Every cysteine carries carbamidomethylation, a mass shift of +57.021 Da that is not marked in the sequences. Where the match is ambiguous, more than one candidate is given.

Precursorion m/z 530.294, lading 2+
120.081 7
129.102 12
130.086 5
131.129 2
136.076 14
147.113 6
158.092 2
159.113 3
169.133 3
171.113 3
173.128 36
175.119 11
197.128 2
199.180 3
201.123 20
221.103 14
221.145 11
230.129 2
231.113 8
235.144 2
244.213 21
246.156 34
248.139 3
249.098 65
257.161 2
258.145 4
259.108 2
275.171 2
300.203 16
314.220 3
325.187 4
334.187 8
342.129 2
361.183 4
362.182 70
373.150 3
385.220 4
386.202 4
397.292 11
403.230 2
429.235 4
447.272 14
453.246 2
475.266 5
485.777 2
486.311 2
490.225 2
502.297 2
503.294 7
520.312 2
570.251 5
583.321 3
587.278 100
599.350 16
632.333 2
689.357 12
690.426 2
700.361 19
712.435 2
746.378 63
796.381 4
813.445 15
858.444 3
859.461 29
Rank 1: SLIGGESIQR
Certainty: 99%
Mods: none | Calculated mass: 1058.5720 Da | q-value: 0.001 | Source protein: Protein kinase, putative (EHI_103810, C4LVM3) | Protein positions: 115-124 | Organism: Entamoeba histolytica | Measured neutral mass: 1058.573 Da | Order not shown by the fragments: S1-L2, S7-Q9
Fragment ions:
158.092  y1-NH3+
173.128  a2+
175.119  y1+
201.123  b2+
503.294  y4+
632.333  y5+
689.357  y6+
746.378  y7+
859.461  y8+

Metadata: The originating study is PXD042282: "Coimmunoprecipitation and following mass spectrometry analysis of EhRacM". Species of origin: Entamoeba histolytica HM-1:IMSS. Protein cleavage by trypsin. Note that the instrument was Orbitrap Fusion Lumos.